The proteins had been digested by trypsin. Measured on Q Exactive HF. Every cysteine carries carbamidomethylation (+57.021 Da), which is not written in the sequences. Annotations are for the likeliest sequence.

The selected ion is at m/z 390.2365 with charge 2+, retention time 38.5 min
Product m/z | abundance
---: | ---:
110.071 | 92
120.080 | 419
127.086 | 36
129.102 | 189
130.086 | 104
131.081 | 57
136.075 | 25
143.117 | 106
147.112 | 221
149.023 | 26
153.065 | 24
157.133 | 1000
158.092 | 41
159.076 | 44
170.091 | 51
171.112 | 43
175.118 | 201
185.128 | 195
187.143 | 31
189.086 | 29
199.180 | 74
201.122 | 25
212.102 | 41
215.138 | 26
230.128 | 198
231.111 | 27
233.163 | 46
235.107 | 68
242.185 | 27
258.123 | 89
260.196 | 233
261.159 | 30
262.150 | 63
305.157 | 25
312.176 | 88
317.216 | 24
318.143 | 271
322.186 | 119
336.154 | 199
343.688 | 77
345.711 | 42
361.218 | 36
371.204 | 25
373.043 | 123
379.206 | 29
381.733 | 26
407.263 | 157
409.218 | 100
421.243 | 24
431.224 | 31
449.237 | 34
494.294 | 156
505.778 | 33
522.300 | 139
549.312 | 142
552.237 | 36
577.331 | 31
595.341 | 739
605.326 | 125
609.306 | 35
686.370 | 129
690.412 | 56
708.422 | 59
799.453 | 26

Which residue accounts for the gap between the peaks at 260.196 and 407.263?
That is a gap of 147.067, so it matches phenylalanine (F) (residue mass 147.068).

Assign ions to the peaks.
147.112 = y1 +K; 260.196 = y2 +L; 407.263 = y3 +F; 494.294 = y4 +S; 595.341 = y5 +T; 708.422 = y6 +L; 185.128 = b2 +AL; 129.102 = y1-H2O; 130.086 = y1-NH3; 242.185 = y2-H2O; 577.331 = y5-H2O; 690.412 = y6-H2O; 345.711 = y6-H2O^2; 157.133 = a2; 187.143 = LT-CO internal; 189.086 = TS internal; 215.138 = LT internal; 233.163 = FL-CO internal; 235.107 = SF internal; 261.159 = FL internal; 318.143 = TSF-H2O internal; 336.154 = TSF internal; 449.237 = LTSF internal; 120.080 = imm. F

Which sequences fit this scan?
{"ALTSFLK": "99%"}
Further peaks fit a co-eluting peptide: TGPNLHGLFGR, charge 3, m/z 390.21; its peaks: 159.076 = b2; 175.118 = y1; 379.206 = y3; 549.312 = y5; 686.370 = y6; 799.453 = y7